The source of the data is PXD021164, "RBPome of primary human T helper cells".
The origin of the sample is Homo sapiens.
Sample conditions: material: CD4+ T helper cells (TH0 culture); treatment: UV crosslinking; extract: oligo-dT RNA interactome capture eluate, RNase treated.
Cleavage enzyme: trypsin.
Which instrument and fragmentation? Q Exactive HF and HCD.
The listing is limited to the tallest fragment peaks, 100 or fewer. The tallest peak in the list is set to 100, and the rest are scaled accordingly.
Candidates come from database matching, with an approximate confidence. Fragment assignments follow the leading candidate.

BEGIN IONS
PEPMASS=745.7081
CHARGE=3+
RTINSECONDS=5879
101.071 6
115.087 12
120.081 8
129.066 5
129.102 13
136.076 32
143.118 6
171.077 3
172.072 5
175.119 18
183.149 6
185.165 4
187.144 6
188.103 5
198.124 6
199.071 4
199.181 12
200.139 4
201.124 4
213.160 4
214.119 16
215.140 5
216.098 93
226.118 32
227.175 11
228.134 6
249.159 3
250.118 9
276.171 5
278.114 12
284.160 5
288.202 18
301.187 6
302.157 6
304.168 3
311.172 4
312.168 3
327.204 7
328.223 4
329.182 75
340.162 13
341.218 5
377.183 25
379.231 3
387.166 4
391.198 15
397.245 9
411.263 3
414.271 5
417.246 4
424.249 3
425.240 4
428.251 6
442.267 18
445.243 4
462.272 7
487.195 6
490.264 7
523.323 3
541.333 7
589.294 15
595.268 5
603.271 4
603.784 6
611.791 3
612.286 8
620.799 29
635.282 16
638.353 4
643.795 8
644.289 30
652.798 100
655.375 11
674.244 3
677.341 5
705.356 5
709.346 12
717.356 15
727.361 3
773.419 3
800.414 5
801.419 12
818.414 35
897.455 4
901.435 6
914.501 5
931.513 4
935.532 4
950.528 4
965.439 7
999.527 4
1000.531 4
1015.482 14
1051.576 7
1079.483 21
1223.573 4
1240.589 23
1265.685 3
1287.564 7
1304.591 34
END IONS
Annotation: 101.071 immonium Q; 136.076 immonium Y; 175.119 y1; 185.165 IV-CO internal; 188.103 a2; 198.124 PQ-CO internal; 199.071 b2-NH3; 199.181 LI-CO internal; 200.139 NL-CO internal; 213.160 IV internal; 214.119 VN internal; 216.098 b2; 226.118 PQ internal; 227.175 LI internal; 228.134 NL internal; 250.118 NY-CO internal; 278.114 NY internal; 288.202 y2; 301.187 a3; 311.172 b3-H2O; 327.204 IVN internal; 329.182 b3; 340.162 PQN internal; 341.218 NLI internal; 377.183 VNY internal; 391.198 NYL internal; 414.271 a4; 417.246 y3; 424.249 b4-H2O; 425.240 b4-NH3; 442.267 b4; 487.195 PQNM(ox) internal; 490.264 IVNY internal; 523.323 b5-H2O; 541.333 b5; 589.294 y4; 595.268 y9-H2O 2+; 620.799 y10-CH4SO 2+; 638.353 b6-NH3; 643.795 y10-H2O 2+; 644.289 y10-NH3 2+; 652.798 y10 2+; 655.375 b6; 677.341 y11-CH4SO 2+; 709.346 y11 2+; 717.356 y5; 801.419 b7-NH3; 818.414 y6; 901.435 y7-CH4SO; 914.501 b8-NH3; 931.513 b8; 965.439 y7; 1015.482 y8-CH4SO; 1079.483 y8; 1240.589 y10-CH4SO; 1287.564 y10-NH3; 1304.591 y10
First choice: TNLIVNYLPQNM(ox)TQD(cam)ELR (0.80) or TNLIVNYLPQNM(ox)TQDE(cam)LR (0.10)
Same sequence; the site is what is uncertain.
From protein: ELAV-like protein 1 (ELAVL1, Q15717) | Position in protein: 20-37 | Neutral mass: 2234.102 Da